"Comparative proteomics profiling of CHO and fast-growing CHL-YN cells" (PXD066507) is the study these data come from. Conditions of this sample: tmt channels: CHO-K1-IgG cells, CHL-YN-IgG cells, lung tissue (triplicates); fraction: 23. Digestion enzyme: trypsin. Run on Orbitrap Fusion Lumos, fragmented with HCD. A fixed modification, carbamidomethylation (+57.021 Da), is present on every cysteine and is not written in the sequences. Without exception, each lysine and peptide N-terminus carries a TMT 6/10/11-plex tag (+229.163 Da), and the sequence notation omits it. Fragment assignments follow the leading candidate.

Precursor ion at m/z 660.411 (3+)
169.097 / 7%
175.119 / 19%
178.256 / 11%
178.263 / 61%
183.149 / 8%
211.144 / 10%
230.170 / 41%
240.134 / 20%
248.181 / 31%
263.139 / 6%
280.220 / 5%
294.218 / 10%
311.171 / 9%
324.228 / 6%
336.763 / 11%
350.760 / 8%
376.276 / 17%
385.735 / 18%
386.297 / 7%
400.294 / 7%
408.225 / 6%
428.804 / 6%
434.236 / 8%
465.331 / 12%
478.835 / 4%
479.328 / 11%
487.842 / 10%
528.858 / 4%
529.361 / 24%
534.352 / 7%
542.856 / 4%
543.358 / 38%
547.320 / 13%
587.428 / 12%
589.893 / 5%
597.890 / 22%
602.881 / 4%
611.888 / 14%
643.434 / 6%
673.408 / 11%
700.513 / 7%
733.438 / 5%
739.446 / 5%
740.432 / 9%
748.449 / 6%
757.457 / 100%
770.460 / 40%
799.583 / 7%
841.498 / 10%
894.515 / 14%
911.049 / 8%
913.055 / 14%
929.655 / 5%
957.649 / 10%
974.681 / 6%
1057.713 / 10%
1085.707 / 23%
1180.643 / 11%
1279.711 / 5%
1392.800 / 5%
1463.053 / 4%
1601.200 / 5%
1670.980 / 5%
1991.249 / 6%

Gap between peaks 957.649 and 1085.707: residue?
They sit 128.058 apart, and that matches glutamine (Q) (residue mass 128.059).

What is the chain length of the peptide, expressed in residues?
Peptide length = 14 residues.

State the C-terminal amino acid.
The residue is arginine (R).

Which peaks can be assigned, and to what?
175.12 y1+ +R, 434.24 y4+ +STA, 547.32 y5+ +L, 757.46 y7+ +PL, 894.52 y8+ +H, 1180.64 y11+ +GTQ, 1279.71 y12+ +V, 1392.80 y13+ +L, 587.43 b1+ +K, 294.22 b1++, 700.51 b2+ +L, 350.76 b2++, 799.58 b3+ +V, 400.29 b3++, 428.80 b4++ +G, 957.65 b5+ +T, 479.33 b5++, 1085.71 b6+ +Q, 543.36 b6++, 611.89 b7++ +H, 739.45 y7-H2O+, 740.43 y7-NH3+, 534.35 b6-H2O++, 602.88 b7-H2O++, 929.66 a5+, 1057.71 a6+, 183.15 PL-CO internal, 211.14 PL internal, 324.23 PLL internal, 230.17 tag ion

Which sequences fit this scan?
#1 KLVGTQHPLLSTAR, probability 0.99

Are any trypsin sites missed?
1 missed: after K1.

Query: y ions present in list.
y1, y4, y5, y7, y8, y11, y12 and y13.

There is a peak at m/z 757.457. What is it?
m/z 757.457 is y7+: the last 7 residues (PLLSTAR), charge 1+.

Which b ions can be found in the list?
b1, b2, b3, b4, b5, b6 and b7.